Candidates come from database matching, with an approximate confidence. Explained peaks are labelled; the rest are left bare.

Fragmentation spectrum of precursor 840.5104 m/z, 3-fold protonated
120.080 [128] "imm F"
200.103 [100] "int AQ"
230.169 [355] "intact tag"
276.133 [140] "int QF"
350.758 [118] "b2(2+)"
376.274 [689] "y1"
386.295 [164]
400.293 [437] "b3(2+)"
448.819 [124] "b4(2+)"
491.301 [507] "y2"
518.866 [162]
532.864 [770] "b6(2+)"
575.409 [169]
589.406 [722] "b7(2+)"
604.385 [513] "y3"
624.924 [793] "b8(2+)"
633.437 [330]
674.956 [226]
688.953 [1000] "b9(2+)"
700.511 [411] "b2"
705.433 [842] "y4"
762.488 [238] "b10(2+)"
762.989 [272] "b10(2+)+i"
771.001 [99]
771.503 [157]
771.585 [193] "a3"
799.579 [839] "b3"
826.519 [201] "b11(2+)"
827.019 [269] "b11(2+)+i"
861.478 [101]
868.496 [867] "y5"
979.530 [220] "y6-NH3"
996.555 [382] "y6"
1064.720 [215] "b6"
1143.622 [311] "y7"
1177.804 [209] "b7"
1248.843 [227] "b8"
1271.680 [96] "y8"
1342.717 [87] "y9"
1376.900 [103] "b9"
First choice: [TMT6plex]-LK[TMT6plex]VPPAIAQFQYTLDK[TMT6plex]
Match probability: 99%
Mods: a TMT 6/10/11-plex tag on the N-terminus, a TMT 6/10/11-plex tag on K2 and a TMT 6/10/11-plex tag on K16; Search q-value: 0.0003; From protein: 60S ribosomal protein L8 (CTHT_0042550, G0SAJ9); Residues: 72-87; Organism: Chaetomium thermophilum; Observed mass: 2518.509 Da

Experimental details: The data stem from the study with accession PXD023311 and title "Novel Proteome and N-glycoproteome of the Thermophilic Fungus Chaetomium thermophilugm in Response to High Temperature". Material from Thermochaetoides thermophila was analysed. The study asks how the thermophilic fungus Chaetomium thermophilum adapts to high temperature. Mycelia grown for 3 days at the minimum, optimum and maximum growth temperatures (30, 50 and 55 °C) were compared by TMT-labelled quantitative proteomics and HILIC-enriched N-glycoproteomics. Sample details: strain: CGMCC 3.17990; material: mycelium; medium: CCM medium; time: 3 days growth; temperature: 30, 50 and 55 °C mixed in one TMT set; fraction: 12. Digestion was done with trypsin. Fragment spectra were generated by HCD and measured on Q Exactive Plus.